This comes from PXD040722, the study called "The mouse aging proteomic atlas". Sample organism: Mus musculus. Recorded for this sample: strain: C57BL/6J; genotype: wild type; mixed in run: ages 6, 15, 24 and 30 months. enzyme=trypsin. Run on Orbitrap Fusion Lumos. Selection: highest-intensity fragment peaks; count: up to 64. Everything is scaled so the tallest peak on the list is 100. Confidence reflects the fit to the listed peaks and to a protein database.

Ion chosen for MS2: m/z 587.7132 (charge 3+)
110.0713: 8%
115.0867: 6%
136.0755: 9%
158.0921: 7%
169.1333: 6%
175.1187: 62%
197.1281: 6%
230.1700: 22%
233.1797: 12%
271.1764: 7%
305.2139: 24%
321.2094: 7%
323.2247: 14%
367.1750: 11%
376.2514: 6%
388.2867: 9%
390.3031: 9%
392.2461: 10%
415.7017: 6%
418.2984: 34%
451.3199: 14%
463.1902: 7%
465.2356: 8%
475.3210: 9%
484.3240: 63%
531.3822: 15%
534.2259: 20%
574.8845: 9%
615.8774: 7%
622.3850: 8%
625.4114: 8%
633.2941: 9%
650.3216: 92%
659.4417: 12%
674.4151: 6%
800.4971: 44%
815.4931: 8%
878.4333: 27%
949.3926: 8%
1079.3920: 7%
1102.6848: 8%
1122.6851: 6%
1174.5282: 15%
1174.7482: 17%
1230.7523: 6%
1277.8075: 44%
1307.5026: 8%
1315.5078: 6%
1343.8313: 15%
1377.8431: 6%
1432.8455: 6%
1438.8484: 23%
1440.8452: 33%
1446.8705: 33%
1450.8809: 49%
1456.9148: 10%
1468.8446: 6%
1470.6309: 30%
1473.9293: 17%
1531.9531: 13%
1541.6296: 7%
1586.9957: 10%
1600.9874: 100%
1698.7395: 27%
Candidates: {"(+304.21)-LLQGK(+304.21)EPVIR": "99%"}
Calculated monoisotopic mass: 1760.1169 Da; Precursor mass error: +0.5 ppm; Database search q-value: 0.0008; Species: Mus musculus; Precursor neutral mass: 1760.118 Da; Order not shown by the fragments: G4-K5, P7-V8
Assignments:
y1: 175.12
y4: 484.32
y7: 1102.68
y8: 1230.75
y8^2: 615.88
y9: 1343.83
b1: 418.30
b2: 531.38
b3: 659.44
b5^2: 574.88
b6: 1277.81
b8: 1473.93
y1-NH3: 158.09
y2-NH3: 271.18
a1: 390.30
intact tag: 305.21